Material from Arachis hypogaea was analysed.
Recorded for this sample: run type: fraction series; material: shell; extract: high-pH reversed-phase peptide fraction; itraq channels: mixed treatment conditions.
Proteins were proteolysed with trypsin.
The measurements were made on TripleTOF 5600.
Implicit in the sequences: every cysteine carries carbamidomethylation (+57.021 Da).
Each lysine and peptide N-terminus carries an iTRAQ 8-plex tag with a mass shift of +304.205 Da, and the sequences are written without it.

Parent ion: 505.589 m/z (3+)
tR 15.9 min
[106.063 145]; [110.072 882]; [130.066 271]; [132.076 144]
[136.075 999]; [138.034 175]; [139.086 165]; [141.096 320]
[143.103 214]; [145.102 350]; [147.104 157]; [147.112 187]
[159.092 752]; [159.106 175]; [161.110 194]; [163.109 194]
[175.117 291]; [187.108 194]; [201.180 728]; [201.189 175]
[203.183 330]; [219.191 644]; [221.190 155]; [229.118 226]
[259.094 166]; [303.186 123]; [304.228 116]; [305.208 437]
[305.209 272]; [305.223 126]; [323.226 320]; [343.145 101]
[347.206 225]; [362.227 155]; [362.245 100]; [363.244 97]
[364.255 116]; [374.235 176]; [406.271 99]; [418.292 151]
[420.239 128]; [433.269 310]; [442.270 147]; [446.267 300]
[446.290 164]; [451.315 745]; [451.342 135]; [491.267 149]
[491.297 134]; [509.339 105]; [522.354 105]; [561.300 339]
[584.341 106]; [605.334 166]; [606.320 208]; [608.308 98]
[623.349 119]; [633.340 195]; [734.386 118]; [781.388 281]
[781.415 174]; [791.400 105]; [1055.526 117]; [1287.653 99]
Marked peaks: 175.117 y1 +R; 347.206 y3 +TA; 446.267 y4 +V; 561.300 y5 +D; 781.388 y7 +GY; 491.297 b1 +W; 606.320 b2 +D; 734.386 b3 +Q; 791.400 b4 +G; 136.075 imm. Y; 159.092 imm. W
Top candidate: WDQGYDVTAR - 0.99
Mods: only the fixed ones | Chemical formula: C60[13C]7H99N18[15N]O21 | Share of listed intensity explained: 24% | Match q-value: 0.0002